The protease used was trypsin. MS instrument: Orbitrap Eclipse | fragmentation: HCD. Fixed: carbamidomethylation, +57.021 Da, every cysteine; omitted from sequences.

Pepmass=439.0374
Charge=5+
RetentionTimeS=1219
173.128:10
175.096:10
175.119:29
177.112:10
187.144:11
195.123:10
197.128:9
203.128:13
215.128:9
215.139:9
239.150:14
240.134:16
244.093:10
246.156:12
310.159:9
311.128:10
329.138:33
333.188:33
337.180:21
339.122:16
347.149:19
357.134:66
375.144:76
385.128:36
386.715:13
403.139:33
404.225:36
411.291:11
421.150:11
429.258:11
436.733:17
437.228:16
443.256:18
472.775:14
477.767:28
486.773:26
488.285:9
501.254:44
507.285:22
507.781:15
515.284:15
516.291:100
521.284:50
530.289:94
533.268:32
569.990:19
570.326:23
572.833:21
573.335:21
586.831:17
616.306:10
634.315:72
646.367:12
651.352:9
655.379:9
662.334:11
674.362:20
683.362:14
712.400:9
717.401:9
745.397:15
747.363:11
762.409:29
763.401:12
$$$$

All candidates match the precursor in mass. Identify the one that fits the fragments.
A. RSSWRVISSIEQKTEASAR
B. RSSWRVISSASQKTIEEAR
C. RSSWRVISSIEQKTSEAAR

Answer: A, RSSWRVISSIEQKTEASAR.

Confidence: 0.99
Fragment assignments:
m/z 175.119: y1
m/z 246.156: y2
m/z 333.188: y3
m/z 404.225: y4
m/z 533.268: y5
m/z 634.315: y6
m/z 762.409: y7
m/z 337.180: b5^2
m/z 386.715: b6^2
m/z 443.256: b7^2
m/z 486.773: b8^2
m/z 530.289: b9^2
m/z 586.831: b10^2
m/z 651.352: b11^2
m/z 616.306: y6-H2O
m/z 436.733: y8-H2O^2
m/z 437.228: y8-NH3^2
m/z 501.254: y9-H2O^2
m/z 477.767: b8-H2O^2
m/z 521.284: b9-H2O^2